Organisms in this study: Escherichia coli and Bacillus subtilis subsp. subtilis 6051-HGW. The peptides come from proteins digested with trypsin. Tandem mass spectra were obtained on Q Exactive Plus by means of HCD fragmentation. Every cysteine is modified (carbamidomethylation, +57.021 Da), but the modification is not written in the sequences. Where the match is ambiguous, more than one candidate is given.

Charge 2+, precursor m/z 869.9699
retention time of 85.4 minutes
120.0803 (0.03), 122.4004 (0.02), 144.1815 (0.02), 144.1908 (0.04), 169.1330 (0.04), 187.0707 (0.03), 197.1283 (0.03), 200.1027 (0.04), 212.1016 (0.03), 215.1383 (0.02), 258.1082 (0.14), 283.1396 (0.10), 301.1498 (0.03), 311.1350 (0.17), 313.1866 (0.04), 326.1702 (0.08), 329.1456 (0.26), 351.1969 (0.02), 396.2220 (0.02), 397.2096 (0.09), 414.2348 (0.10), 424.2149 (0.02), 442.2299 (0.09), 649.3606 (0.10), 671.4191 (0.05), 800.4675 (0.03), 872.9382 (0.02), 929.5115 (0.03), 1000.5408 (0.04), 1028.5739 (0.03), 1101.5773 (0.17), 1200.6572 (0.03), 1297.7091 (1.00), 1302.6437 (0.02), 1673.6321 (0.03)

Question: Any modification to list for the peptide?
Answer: Modifications to report: none.

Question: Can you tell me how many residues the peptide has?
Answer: The peptide has 17 residues.

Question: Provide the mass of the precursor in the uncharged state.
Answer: First m/z − 1.00728, then × 2: 1737.925 Da.

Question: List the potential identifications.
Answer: {"EGAALPVTAEEGINVIR": 0.99}

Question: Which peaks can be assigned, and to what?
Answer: 169.1330 = int PV-CO | 187.0707 = b2 | 197.1283 = int PV | 200.1027 = int GAA | 258.1082 = b3 | 301.1498 = a4 | 311.1350 = b4-H2O | 313.1866 = int GAAL | 329.1456 = b4 | 414.2348 = a5 | 424.2149 = b5-H2O | 442.2299 = b5 | 649.3606 = y12(2+) | 671.4191 = y6 | 800.4675 = y7 | 929.5115 = y8 | 1000.5408 = y9 | 1200.6572 = y11 | 1297.7091 = y12

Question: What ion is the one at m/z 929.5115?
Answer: The peak at m/z 929.5115 is assigned to y8, which represents the last 8 residues (EEGINVIR), charge 1+.

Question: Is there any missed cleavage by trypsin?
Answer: There are none.